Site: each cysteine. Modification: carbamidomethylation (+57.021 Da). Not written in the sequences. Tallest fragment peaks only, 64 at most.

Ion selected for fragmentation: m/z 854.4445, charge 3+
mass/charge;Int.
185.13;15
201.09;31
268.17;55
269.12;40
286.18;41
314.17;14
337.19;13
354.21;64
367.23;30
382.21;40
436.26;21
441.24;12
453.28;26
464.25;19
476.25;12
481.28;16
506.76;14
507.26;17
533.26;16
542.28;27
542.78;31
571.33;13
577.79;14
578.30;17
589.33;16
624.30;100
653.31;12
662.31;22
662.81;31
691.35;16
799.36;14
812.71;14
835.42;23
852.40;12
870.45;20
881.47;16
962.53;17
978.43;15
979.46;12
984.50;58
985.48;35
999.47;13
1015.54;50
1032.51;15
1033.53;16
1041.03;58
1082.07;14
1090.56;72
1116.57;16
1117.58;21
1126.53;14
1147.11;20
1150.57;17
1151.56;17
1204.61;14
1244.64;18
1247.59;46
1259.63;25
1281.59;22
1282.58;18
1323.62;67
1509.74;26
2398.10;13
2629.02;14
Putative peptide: GPNIVLSEELAGHQTPITDIATER (confidence 90%)
PTMs: none | Elemental formula: C110H181N31O39 | Backbone bonds with an ion: 9 of 23 | Precursor neutral mass: 2560.312 Da | Residues whose order the peaks leave open: G1-N3, S7-G12, Q14-T15, P16-D19, A21-R24
Assignments: 1090.56 y20 2+; 354.21 a4; 984.50 y18 2+; 1041.03 y19 2+; 268.17 internal IAT-H2O; 1015.54 y9; 286.18 internal IAT; 269.12 b3; 382.21 b4; 453.28 a5; 870.45 b17-NH3 2+; 1147.11 y21 2+; 464.25 b5-NH3; 1244.64 y11; 481.28 b5; 691.35 y12 2+; 589.33 y5; 1032.51 y19-NH3 2+; 314.17 internal ELA; 571.33 y5-H2O; 476.25 y4

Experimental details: Derived from Mus musculus. Whole mouse brain lysed in SDC, reduced/alkylated, trypsin digested, HLB-SPE cleanup; Easy-nLC 1000 with 7 cm C18-AQ column, 12 or 120 min gradients, Q Exactive positive mode, top-15 DDA HCD. The sample: material: brain tryptic digest; dose: 100 ng peptide injected. Enzyme: trypsin. Instrument: Q Exactive (fragmentation by HCD).